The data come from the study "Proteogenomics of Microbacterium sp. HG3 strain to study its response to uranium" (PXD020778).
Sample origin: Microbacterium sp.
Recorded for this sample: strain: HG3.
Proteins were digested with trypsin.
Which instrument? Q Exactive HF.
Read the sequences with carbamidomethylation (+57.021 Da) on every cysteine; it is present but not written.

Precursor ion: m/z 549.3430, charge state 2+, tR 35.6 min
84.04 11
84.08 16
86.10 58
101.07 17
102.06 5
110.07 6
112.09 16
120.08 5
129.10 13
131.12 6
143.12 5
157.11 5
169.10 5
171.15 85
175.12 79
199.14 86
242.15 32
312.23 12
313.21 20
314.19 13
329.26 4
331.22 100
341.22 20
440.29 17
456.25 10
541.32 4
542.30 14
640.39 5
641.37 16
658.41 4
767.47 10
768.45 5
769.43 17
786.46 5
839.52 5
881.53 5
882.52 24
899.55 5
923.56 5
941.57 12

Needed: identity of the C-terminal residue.
That is arginine (R).

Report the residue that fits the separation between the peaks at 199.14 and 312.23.
They sit 113.09 apart, and that matches leucine or isoleucine (L/I) (residue mass 113.08).

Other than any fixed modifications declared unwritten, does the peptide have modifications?
No, none.

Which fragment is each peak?
y1 +R	175.12
y2 +R	331.22
y5 +VLD	658.41
y6 +Q	786.46
y7 +L	899.55
b2 +VV	199.14
b3 +L	312.23
b4 +Q	440.29
b7 +VLD	767.47
b8 +R	923.56
y1-H2O	157.11
y2-H2O	313.21
y2-NH3	314.19
y4-H2O	541.32
y4-NH3	542.30
y5-H2O	640.39
y5-NH3	641.37
y6-H2O	768.45
y6-NH3	769.43
y7-H2O	881.53
y7-NH3	882.52
a2	171.15
LQ internal	242.15
VLQ internal	341.22
QVLD internal	456.25
Imm-Q-NH3	84.04
Imm-L/I	86.10
Imm-Q	101.07
Imm-R-NH3	112.09

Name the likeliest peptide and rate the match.
VVLQVLDRR
ID confidence: very high, 99%

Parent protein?
Protein translocase subunit SecA (secA, A0A147F6V5, Microbacterium testaceum), residues 766 to 774 (not unique: other genes encoding it, 1).